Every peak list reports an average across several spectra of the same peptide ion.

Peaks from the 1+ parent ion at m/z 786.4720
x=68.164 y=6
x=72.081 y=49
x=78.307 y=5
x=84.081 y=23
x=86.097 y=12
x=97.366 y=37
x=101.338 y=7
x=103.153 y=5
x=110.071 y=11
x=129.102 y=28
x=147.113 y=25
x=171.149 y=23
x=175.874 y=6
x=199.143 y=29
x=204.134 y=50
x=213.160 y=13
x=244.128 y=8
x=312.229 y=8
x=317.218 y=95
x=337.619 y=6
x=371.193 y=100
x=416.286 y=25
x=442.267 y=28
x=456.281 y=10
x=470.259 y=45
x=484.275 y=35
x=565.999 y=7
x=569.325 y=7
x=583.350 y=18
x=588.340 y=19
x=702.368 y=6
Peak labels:
147.113	y1+ +K
204.134	y2+ +G
317.218	y3+ +I
416.286	y4+ +V
588.340	y6+ +GD
199.143	b2+ +VV
371.193	b4+ +GD
470.259	b5+ +V
583.350	b6+ +I
129.102	y1-H2O+
171.149	a2+
442.267	a5+
213.160	VI internal
72.081	immonium V
84.081	immonium K-NH3
86.097	immonium L/I
Candidate: VVGDVIGK (secure)
Modifications: none; Intensity explained: 78%; Protein's organism: Escherichia coli; Order not shown by the fragments: G3-D4

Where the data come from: The analysed material came from Escherichia coli. Dissociation method: HCD.